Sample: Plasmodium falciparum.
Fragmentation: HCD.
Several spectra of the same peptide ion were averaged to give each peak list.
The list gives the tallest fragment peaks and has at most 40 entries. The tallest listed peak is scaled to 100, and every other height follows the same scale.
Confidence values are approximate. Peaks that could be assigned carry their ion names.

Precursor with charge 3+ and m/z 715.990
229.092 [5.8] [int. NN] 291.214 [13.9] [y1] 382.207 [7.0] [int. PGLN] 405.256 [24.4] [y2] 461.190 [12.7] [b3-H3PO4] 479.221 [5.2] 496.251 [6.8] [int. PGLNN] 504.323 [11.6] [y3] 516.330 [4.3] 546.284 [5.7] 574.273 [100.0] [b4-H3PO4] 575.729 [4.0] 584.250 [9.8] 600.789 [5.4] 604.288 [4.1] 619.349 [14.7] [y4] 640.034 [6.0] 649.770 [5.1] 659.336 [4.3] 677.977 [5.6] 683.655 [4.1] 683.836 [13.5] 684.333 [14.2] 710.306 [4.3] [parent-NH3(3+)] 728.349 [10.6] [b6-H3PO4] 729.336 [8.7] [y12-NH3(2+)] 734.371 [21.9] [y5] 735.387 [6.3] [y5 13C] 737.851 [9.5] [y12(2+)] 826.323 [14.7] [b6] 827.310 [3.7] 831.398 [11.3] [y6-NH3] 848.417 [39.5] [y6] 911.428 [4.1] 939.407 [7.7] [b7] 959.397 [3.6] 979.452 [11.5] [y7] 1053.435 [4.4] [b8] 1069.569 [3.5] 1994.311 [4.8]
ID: [+144.1021]-SC[+57.0215]S[+79.9663]IPGLNNMNDDVNK[+144.1021]
Conf.: 75%
Could also be: [+144.1021]-S[+79.9663]C[+57.0215]SIPGLNNMNDDVNK[+144.1021] (20%)
The site of the modification is ambiguous.